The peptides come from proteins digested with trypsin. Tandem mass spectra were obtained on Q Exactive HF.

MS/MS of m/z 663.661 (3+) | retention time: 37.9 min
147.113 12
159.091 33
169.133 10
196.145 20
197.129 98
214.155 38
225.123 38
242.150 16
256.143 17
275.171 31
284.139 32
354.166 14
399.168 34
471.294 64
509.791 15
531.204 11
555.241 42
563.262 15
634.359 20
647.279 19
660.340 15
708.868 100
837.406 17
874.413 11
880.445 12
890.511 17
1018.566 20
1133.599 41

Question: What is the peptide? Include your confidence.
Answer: QLESDPWDGAGAKYPVGAK
Probability correct: 99%

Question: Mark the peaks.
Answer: 147.113 y1, 159.091 immonium W, 169.133 internal PV-CO, 197.129 internal PV, 214.155 a2, 225.123 b2-NH3, 242.150 b2, 256.143 internal PW-CO, 275.171 y3, 284.139 internal PW, 354.166 b3-NH3, 399.168 internal DPW, 471.294 y5, 509.791 y11++, 555.241 b5-H2O, 634.359 y6, 660.340 y13++, 708.868 y14++, 874.413 y17++, 890.511 y9, 1018.566 y11, 1133.599 y12

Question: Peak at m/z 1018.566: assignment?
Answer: It is y11 at m/z 1018.566: the last 11 residues (GAGAKYPVGAK), charge 1+.

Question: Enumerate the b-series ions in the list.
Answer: b2.